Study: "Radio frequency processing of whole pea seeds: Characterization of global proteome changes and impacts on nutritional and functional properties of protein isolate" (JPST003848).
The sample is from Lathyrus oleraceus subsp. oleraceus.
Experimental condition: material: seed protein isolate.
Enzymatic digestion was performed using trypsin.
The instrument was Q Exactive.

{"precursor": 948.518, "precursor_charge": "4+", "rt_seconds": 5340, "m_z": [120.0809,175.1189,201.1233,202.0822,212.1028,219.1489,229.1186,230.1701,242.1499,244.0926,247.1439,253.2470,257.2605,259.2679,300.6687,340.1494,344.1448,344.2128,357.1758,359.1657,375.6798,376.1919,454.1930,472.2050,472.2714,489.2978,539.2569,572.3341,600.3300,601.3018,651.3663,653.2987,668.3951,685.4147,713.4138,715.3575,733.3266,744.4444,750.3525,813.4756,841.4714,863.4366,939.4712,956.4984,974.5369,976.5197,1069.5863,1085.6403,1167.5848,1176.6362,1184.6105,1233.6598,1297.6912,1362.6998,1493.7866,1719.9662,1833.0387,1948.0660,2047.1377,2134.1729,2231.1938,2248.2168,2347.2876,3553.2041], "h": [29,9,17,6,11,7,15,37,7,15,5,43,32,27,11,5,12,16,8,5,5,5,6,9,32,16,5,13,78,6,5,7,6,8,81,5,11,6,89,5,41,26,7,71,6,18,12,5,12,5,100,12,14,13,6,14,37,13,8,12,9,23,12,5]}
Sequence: (+229.16)-NQQLQDLDLFVNSVDLK(+229.16)EGSLLLPNYNSR, tentative, 50%; else (+229.16)-NQQLQDLDIFVNSVDIK(+229.16)EGSLLLPNYNSR, tentative, 50%
These differ only by I and L, which have the same mass.
Interpreted peaks (first sequence): 120.0809 imm F; 175.1189 y(1)+; 201.1233 internal-SL; 202.0822 internal-NS; 212.1028 internal-PN; 219.1489 internal-FV-CO; 229.1186 internal-DL; 230.1701 tag ion; 242.1499 internal-QL; 244.0926 internal-QD; 247.1439 internal-FV; 344.1448 internal-DLD; 344.2128 b(1)+; 357.1758 internal-LQD; 359.1657 y(3)-NH3+; 375.6798 y(6)++; 376.1919 y(3)+; 472.2050 internal-QDLD; 472.2714 b(2)+; 539.2569 y(4)+; 572.3341 a(3)+; 600.3300 b(3)+; 653.2987 y(5)+; 685.4147 a(4)+; 713.4138 b(4)+; 733.3266 y(6)-NH3+; 750.3525 y(6)+; 813.4756 a(5)+; 841.4714 b(5)+; 863.4366 y(7)+; 939.4712 b(6)-NH3+; 956.4984 b(6)+; 974.5369 y(15)++; 976.5197 y(8)+; 1069.5863 b(7)+; 1167.5848 b(8)-NH3+; 1176.6362 y(10)+; 1184.6105 b(8)+; 1233.6598 y(11)+; 1297.6912 b(9)+; 1362.6998 y(12)+; 1719.9662 y(13)+; 1833.0387 y(14)+; 1948.0660 y(15)+; 2047.1377 y(16)+; 2134.1729 y(17)+; 2231.1938 y(18)-NH3+; 2248.2168 y(18)+; 2347.2876 y(19)+